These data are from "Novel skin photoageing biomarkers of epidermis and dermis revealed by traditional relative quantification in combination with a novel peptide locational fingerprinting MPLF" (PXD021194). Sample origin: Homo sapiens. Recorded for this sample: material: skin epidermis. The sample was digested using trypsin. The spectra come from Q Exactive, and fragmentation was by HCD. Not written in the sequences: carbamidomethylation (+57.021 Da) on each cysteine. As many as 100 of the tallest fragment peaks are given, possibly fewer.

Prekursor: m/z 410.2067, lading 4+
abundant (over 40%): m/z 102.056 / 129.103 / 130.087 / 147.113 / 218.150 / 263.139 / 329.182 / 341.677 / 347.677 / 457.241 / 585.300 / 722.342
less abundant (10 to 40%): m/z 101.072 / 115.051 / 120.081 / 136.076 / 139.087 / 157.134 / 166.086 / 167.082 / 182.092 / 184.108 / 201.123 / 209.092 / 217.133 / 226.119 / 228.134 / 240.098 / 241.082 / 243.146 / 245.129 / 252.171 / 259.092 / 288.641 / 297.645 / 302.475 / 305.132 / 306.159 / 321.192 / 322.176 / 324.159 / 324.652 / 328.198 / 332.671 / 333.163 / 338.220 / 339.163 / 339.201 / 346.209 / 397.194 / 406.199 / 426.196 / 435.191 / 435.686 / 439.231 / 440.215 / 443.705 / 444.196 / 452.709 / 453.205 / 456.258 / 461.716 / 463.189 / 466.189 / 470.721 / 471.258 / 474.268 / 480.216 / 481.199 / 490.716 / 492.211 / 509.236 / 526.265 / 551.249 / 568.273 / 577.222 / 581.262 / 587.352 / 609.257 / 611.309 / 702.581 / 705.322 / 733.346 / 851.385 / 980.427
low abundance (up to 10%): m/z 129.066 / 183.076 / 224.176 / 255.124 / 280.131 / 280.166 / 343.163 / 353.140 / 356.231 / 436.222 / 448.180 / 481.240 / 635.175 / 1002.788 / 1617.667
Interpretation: NKLNDLEEALQQAK, carrying an aluminium ion in place of three protons (+23.958 Da) at an undetermined site
Estimated probability: 90%
Protein match: Keratin, type II cytoskeletal 2 epidermal (KRT2, P35908)
Matched peaks:
457.241	y4-NH3+
129.103	y1-H2O+
147.113	y1+
329.182	y3-NH3+
722.342	b6+
102.056	imm E
218.150	y2+
130.087	y1-NH3+
328.198	y3-H2O+
346.209	y3+
609.257	b5+
474.268	y4+
101.072	imm Q
581.262	a5+
587.352	y5+
456.258	y4-H2O+
226.119	b2-NH3+
851.385	b7+
490.716	b8++
305.132	b5++
201.123	y2-NH3+
426.196	b7++
338.220	b3-H2O+
339.201	b3-NH3+
243.146	b2+
705.322	b6-NH3+
980.427	b8+
356.231	b3+